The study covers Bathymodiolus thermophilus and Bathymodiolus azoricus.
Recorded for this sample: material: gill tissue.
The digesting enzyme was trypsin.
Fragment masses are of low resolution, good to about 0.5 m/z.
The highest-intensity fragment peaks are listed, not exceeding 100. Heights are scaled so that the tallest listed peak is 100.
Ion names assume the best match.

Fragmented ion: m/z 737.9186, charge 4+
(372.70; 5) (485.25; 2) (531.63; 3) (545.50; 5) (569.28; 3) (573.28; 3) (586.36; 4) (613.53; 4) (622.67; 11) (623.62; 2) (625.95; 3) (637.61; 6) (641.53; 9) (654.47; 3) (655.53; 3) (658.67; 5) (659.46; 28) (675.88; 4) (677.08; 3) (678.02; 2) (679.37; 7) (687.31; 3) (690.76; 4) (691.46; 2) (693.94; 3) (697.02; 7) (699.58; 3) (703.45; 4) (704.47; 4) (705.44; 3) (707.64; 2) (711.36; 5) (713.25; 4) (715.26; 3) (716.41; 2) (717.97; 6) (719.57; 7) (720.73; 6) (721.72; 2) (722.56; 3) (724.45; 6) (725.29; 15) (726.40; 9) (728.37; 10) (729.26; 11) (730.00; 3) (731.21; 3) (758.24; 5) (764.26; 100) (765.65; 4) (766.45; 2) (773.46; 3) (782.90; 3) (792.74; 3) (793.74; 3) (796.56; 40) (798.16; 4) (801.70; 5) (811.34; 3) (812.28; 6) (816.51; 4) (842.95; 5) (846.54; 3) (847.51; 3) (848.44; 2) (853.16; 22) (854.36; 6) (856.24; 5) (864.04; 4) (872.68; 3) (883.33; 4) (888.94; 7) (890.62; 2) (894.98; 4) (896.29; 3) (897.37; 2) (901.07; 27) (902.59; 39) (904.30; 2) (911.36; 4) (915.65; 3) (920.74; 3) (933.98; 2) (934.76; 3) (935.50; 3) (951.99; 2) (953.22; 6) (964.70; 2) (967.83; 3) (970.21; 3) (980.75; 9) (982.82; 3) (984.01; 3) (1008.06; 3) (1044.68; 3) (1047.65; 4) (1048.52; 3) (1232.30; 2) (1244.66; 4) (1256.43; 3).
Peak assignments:
915.65 → y8
796.56 → y14 2+
853.16 → y15 2+ +I
902.59 → y16 2+ +V
980.75 → y18 2+ +GV
764.26 → y21 3+ +TTQ
901.07 → y25 3+
659.46 → b6
1244.66 → b12
728.37 → b14 2+ +IP
641.53 → b6-H2O
Ranking: {"FTPSLITTQGVVIPDTHLINVNQVITK": "almost certain"}
Theoretical neutral mass: 2947.6383 Da
Error: +2.4 ppm
Bonds covered: 8 of 26
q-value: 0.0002
Observed mass: 2947.645 Da